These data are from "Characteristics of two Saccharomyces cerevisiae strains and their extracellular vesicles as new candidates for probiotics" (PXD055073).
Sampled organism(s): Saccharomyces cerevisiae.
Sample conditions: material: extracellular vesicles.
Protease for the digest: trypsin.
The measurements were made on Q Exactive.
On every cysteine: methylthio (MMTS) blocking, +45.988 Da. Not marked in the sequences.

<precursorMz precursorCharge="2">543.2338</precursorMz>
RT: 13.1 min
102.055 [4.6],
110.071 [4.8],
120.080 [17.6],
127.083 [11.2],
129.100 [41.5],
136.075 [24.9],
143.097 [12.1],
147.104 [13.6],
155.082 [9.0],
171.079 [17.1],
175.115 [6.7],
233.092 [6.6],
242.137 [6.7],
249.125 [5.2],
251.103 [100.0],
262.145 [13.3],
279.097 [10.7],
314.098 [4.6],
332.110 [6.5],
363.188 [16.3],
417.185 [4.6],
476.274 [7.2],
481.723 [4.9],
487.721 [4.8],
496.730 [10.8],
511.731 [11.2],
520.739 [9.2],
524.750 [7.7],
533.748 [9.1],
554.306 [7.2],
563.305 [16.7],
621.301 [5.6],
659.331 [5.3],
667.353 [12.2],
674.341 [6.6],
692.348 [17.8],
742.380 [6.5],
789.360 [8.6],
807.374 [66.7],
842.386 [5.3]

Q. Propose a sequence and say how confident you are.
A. DYDESLTDK
Reliability: secure, 99%

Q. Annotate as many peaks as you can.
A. {"262.145": "y2", "363.188": "y3", "476.274": "y4", "563.305": "y5", "692.348": "y6", "807.374": "y7", "279.097": "b2", "674.341": "y6-H2O", "789.360": "y7-H2O", "251.103": "a2", "314.098": "int. DES-H2O", "332.110": "int. DES", "102.055": "immonium E", "136.075": "immonium Y"}

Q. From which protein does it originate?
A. Hydroxymethylglutaryl-CoA synthase (ERG13, P54839), residues 333 to 341.

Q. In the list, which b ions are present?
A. b2.